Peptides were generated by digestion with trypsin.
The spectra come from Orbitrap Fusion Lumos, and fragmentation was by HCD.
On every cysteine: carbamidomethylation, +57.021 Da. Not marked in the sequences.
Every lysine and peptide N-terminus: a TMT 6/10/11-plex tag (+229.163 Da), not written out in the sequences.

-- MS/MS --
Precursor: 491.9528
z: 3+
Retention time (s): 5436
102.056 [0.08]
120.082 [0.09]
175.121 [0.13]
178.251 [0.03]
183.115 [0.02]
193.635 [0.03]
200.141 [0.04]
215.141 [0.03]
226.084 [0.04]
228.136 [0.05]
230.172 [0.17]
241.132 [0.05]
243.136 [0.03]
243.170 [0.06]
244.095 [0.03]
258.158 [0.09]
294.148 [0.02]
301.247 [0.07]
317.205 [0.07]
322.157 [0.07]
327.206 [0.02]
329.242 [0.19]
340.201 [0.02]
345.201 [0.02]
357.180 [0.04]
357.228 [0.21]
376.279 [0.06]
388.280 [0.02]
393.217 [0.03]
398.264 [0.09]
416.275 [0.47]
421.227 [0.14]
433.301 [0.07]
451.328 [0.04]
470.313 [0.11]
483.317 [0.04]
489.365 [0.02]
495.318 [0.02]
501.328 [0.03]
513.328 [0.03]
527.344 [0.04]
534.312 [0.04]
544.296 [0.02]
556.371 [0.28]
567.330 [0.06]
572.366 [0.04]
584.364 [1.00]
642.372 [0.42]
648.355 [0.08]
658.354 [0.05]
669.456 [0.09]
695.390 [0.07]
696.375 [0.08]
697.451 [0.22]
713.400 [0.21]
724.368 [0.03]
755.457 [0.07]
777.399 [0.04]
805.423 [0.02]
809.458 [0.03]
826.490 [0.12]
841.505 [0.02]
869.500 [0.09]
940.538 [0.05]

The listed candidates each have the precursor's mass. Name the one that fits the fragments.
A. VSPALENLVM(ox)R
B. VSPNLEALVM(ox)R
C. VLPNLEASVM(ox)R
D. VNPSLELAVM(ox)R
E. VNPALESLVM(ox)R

Best fit: A

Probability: 0.99
Matched peaks: b4 (584.364) | b2 (416.275) | a4 (556.371) | b5 (697.451) | y6-64 (713.400) | y3-64 (357.228) | b1 (329.242) | tag ion (230.172) | y3 (421.227) | y1 (175.121) | b6 (826.490) | y4-64 (470.313) | b2-18 (398.264) | y2-64 (258.158) | a5 (669.456) | y5 (648.355) | immonium E (102.056) | a1 (301.247) | y2 (322.157) | internal-NL (228.136) | b7 (940.538) | internal-NL-28 (200.141) | y4 (534.312) | internal-EN-18 (226.084) | y6 (777.399) | internal-LEN (357.180) | internal-EN (244.095) | b3 (513.328) | internal-LE-28 (215.141) | internal-LE (243.136) | a2 (388.280) | b3-18 (495.318) | internal-NLV (327.206)